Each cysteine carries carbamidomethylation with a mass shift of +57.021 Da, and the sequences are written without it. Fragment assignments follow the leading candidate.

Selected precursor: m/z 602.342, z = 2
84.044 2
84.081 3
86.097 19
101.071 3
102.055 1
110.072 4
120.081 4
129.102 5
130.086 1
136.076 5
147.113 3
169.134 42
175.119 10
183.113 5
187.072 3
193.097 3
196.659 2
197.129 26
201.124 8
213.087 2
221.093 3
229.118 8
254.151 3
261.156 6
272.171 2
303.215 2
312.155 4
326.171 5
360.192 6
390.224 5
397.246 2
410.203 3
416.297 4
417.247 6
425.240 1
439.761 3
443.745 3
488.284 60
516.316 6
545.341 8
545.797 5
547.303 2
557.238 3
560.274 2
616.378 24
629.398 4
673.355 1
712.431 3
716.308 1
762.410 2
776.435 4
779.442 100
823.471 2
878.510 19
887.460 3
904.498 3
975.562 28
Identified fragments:
y1 +R 175.12
y2 +K 303.22
y3 +L 416.30
y4 +E 545.34
y5 +A 616.38
y6 +Y 779.44
y6++ 390.22
y7 +V 878.51
y7++ 439.76
y8 +P 975.56
y8++ 488.28
y9++ +D 545.80
b2 +LD 229.12
b3 +P 326.17
b4 +V 425.24
y6-NH3 762.41
a2 201.12
a4 397.25
internal PV-CO 169.13
internal PV 197.13
internal DP 213.09
internal DPV 312.16
internal PVY 360.19
internal PVYAE 560.27
internal PVYAEL 673.36
imm. E-H2O 84.04
imm. K-NH3 84.08
imm. L/I 86.10
imm. E 102.06
imm. Y 136.08
Match: LDPVYAELKR
Posterior probability: 99%
Mods: none; Chemical formula: C55H90N14O16; Calculated mass: 1202.6659 Da; Bonds covered: 9 of 9; Taxon: Sordaria macrospora

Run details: The sample is from Sordaria macrospora. Conditions of this sample: strain: R19027 (wild type); genotype: wild type; genome: PRJNA391581; material: mycelium; time: 7 days; medium: BMM liquid medium; method: trypsin digestion, pH 8. The proteins were cleaved with trypsin.